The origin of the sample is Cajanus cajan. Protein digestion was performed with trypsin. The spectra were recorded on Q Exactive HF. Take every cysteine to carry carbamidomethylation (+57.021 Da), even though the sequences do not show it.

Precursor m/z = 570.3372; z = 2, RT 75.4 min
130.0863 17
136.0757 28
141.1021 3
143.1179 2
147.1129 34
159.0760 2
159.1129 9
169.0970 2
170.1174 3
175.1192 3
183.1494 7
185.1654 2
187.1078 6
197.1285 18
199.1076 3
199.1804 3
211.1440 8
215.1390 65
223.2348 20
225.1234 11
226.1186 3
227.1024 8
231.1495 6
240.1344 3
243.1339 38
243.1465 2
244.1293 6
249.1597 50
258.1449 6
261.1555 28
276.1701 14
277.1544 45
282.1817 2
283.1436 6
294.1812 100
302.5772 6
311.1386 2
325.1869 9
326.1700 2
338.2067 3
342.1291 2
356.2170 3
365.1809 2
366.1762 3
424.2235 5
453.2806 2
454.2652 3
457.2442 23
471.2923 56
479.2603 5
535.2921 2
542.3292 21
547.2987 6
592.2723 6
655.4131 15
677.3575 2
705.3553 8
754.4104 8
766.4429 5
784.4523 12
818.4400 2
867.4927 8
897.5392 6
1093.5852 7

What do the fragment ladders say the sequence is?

Converting the precursor at m/z 570.3372 (2+) to neutral mass gives 1138.660 Da.

y-ion series, C-terminus onward, starting at 19.018 (water plus a proton):
y1 147.1129: +128.0951 = K
y2 261.1555: +114.0426 = N
y4 471.2923: +210.1368 = maybe L/I + P; order not shown
y5 542.3292: +71.0369 = A
y6 655.4131: +113.0839 = L/I
y7 784.4523: +129.0392 = E
y8 897.5392: +113.0869 = L/I
Beyond the last y ion, up to the whole peptide (MH+): 242.13 = maybe E + L/I, or K + N; order not shown

b ions, from the N-terminus, starting at a proton (1.007):
b2 243.1339: +242.1266 = maybe E + L/I, or K + N; order not shown
b3 356.2170: +113.0831 = L/I

Sequence with mass gaps: <242.1266>LELA<210.1368>NK. L = Leu or Ile.

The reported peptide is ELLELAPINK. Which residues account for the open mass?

242.1266 Da is EL, whose residues add up to 242.127.
210.1368 Da is PI, whose residues add up to 210.137.
The whole peptide comes to 1138.660 Da, against 1138.660 measured.

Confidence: 99%
Fragment matches: 130.0863 = y(1)-NH3, 141.1021 = int(AP-CO), 147.1129 = y(1), 169.0970 = int(AP), 183.1494 = int(PI-CO), 211.1440 = int(PI), 215.1390 = a(2), 225.1234 = b(2)-H2O, 243.1339 = b(2), 243.1465 = y(2)-H2O, 244.1293 = y(2)-NH3, 261.1555 = y(2), 282.1817 = int(LAP), 325.1869 = int(PIN), 338.2067 = b(3)-H2O, 356.2170 = b(3), 453.2806 = y(4)-H2O, 454.2652 = y(4)-NH3, 471.2923 = y(4), 542.3292 = y(5), 655.4131 = y(6), 784.4523 = y(7), 897.5392 = y(8)